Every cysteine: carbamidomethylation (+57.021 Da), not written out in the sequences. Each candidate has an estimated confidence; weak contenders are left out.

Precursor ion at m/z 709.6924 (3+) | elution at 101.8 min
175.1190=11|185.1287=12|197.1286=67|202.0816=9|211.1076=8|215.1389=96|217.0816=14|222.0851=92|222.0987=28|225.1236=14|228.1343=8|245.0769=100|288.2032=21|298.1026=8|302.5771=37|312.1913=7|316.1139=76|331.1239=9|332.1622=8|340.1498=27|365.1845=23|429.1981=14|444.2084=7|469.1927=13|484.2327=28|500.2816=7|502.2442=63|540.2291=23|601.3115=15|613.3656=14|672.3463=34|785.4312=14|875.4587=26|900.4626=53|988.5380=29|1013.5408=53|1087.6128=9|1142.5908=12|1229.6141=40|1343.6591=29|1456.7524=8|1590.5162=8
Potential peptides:
1) EIDEALLNSEIDIAVHSMK (confident)
PTMs: none | Molecular formula: C91H151N23O33S | Mass error: -0.5 ppm | Organism: Cajanus cajan
Peak annotations: 185.1287 internal AL, 202.0816 internal NS, 215.1389 a2, 217.0816 internal SE, 225.1236 b2-H2O, 228.1343 internal LN, 245.0769 internal DE, 298.1026 internal DEA-H2O, 316.1139 internal DEA, 331.1239 internal NSE, 340.1498 b3-H2O, 365.1845 y3, 429.1981 internal IDEA, 444.2084 internal LNSE, 469.1927 b4-H2O, 484.2327 y4-H2O, 502.2442 y4, 540.2291 b5-H2O, 601.3115 y5, 672.3463 y6, 785.4312 y7, 900.4626 y8, 1013.5408 y9, 1142.5908 y10, 1229.6141 y11, 1343.6591 y12, 1456.7524 y13

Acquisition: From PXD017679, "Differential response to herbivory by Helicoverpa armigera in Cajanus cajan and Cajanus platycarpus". The specimen is from Cajanus cajan. Conditions of this sample: material: leaf. Proteins were subjected to digestion with trypsin. Spectra from Q Exactive HF.